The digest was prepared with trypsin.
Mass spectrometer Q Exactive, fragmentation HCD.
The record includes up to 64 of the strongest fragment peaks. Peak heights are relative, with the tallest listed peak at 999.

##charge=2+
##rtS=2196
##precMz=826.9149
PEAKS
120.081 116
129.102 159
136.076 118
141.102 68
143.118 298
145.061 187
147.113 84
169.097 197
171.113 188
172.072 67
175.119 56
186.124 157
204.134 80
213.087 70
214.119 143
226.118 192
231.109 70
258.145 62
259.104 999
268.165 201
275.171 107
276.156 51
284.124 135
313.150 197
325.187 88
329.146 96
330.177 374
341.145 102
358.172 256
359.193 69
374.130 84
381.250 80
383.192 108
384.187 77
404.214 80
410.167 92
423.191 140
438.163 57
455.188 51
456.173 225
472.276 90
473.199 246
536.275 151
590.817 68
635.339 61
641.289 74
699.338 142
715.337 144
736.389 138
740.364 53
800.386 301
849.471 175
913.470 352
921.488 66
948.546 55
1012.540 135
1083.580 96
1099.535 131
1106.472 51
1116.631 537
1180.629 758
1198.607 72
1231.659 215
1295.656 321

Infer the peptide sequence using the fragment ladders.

The precursor ion at m/z 826.9149 carries charge 2+, so its neutral mass is 1651.815 Da.

y ladder (C-terminus first), start = water + proton (19.018):
y1 147.113: +128.095 = K
y2 276.156: +129.043 = E
y3 423.191: +147.035 = M(+15.99)
y4 536.275: +113.084 = L/I
y5 699.338: +163.063 = Y
y6 800.386: +101.048 = T
y7 913.470: +113.084 = L/I
y8 1012.540: +99.070 = V
y9 1083.580: +71.040 = A
y10 1180.629: +97.049 = P
y11 1295.656: +115.027 = D
Subtracting the last y ion from MH+: 357.17 = a stretch that the mass alone does not identify

With a proton (1.007) as the starting point, the b ladder from the N-terminus reads:
b2 145.061: +144.054 = tentatively G + S, order unknown
b3 259.104: +114.043 = N
b4 358.172: +99.068 = V
b5 473.199: +115.027 = D
b7 641.289: +168.090 = tentatively A + P, order unknown
b8 740.364: +99.075 = V

Together the steps give [gap 144.054]NVDPAVLTYLM[Oxidation]EK, with each open stretch written as its mass. Each L may be isoleucine.

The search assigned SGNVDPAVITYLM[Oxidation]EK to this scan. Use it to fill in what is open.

The gap of 144.054 is SG, calculated 144.053.
Its calculated mass is 1651.813 Da, and the precursor gives 1651.815.

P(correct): 0.99
Peak identities: {"129.102": "y(1)-H2O", "136.076": "imm Y", "141.102": "int PA-CO", "143.118": "int AV-CO", "145.061": "b(2)", "147.113": "y(1)", "169.097": "int PA", "171.113": "int AV", "172.072": "int GN", "186.124": "int NV-CO", "213.087": "int DP", "214.119": "int NV", "231.109": "a(3)", "258.145": "y(2)-H2O", "259.104": "b(3)", "268.165": "int PAV", "276.156": "y(2)", "284.124": "int DPA", "329.146": "int NVD", "330.177": "a(4)", "341.145": "b(4)-NH3", "358.172": "b(4)", "359.193": "y(3)-CH4SO", "381.250": "int PAVI", "383.192": "int VDPA", "423.191": "y(3)", "455.188": "b(5)-H2O", "456.173": "b(5)-NH3", "472.276": "y(4)-CH4SO", "473.199": "b(5)", "536.275": "y(4)", "590.817": "y(10)(2+)", "635.339": "y(5)-CH4SO", "641.289": "b(7)", "699.338": "y(5)", "736.389": "y(6)-CH4SO", "740.364": "b(8)", "800.386": "y(6)", "849.471": "y(7)-CH4SO", "913.470": "y(7)", "948.546": "y(8)-CH4SO", "1012.540": "y(8)", "1083.580": "y(9)", "1099.535": "b(11)-H2O", "1116.631": "y(10)-CH4SO", "1180.629": "y(10)", "1231.659": "y(11)-CH4SO", "1295.656": "y(11)"}